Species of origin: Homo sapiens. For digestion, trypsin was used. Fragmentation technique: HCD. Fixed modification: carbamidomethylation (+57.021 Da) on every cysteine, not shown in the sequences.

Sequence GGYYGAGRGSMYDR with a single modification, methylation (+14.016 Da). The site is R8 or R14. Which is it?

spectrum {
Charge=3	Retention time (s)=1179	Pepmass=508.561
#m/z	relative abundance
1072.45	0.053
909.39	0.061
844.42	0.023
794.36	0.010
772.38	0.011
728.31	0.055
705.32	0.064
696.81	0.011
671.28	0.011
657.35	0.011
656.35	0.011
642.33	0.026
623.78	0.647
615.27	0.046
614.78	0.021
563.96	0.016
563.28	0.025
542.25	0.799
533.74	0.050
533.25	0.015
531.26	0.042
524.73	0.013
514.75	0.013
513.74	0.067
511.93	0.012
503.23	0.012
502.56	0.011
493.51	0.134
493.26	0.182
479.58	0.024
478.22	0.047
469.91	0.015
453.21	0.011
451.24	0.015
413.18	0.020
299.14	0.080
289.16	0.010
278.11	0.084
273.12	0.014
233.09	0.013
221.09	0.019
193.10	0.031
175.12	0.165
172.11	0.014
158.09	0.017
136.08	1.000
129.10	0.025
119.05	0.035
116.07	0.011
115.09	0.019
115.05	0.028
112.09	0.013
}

Putting the modification on R8 matches y1 at 175.12, y5 at 671.28 and y6 at 728.31; putting it on R14 does not. It sits on R8: GGYYGAGR[+14.0157]GSMYDR.

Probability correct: 0.99
Annotated peaks: imm. R-NH3 112.09 | b2 115.05 | imm. Y 136.08 | y1-NH3 158.09 | y1 175.12 | internal GY-CO 193.10 | internal GY 221.09 | y2-NH3 273.12 | b3 278.11 | y3 453.21 | y8^2 478.22 | p-H2O^3 502.56 | y9^2 513.74 | y10-H2O^2 533.25 | y10-NH3^2 533.74 | y10^2 542.25 | y11-H2O^2 614.78 | y11-NH3^2 615.27 | y11^2 623.78 | y5 671.28 | y12-NH3^2 696.81 | y12^2 705.32 | y6 728.31